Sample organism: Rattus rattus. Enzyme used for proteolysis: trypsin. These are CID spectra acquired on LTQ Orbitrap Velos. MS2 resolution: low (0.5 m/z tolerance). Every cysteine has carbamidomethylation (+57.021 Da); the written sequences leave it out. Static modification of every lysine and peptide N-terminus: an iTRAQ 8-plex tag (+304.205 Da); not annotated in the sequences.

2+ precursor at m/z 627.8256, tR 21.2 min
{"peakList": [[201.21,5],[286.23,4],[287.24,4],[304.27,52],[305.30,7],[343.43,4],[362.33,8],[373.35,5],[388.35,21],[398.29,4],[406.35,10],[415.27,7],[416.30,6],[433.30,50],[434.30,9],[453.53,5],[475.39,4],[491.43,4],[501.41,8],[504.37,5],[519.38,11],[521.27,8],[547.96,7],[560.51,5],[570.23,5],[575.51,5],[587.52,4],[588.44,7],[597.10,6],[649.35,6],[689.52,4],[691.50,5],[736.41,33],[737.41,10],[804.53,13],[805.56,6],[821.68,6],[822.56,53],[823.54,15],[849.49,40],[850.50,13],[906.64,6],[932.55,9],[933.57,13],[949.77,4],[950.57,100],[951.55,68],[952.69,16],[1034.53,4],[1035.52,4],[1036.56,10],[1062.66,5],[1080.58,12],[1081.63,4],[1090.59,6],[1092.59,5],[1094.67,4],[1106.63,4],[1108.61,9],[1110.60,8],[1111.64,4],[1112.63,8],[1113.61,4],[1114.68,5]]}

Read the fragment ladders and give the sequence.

The precursor ion (m/z 627.8256, charge 2+) has a neutral mass of 1253.637 Da.

The y series is read from the C-terminus and starts from water plus a proton (19.018):
y2 304.27: +285.25 = possibly E + R, or V + W
y3 433.30: +129.03 = E
y5 649.35: +216.05 = possibly D + T, or E + S
y6 736.41: +87.06 = S
y7 849.49: +113.08 = L/I
Delta (MH+ - last y): 405.15 = T with the terminal +304.21

b series (read from the N-terminus; start 1.007, a proton):
b1 406.35: +405.34 = T with the terminal +304.21
b2 519.38: +113.03 = L/I
b(n) 822.56: +303.18 = possibly F + R, or M(+15.99) + R
b(n) 1080.58: +258.02 = maybe E + E
What is left from the last b ion to MH+ less water: 156.05 = R

Across the two ladders, b 1080.58 to the complement of y 304.27: 129.20 = E

The steps fix TLS<216.05>EER, where a mass stands for residues that they leave open. Leu and Ile weigh the same, so both are written L.

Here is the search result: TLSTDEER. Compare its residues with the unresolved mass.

The gap of 216.05 is TD, calculated 216.075.
Whole peptide: calculated 1253.641 Da, measured 1253.637.

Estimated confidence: 0.99
Annotated peaks: 304.27 -> y2; 433.30 -> y3; 649.35 -> y5; 736.41 -> y6; 849.49 -> y7; 406.35 -> b1; 519.38 -> b2; 822.56 -> b5; 1080.58 -> b7; 286.23 -> y2-H2O; 287.24 -> y2-NH3; 415.27 -> y3-H2O; 501.41 -> b2-H2O; 588.44 -> b3-H2O; 689.52 -> b4-H2O; 804.53 -> b5-H2O; 933.57 -> b6-H2O; 1062.66 -> b7-H2O; 491.43 -> a2; 434.30 -> y3 isotope; 737.41 -> y6 isotope; 805.56 -> b5-H2O isotope; 823.54 -> b5 isotope; 850.50 -> y7 isotope; 1081.63 -> b7 isotope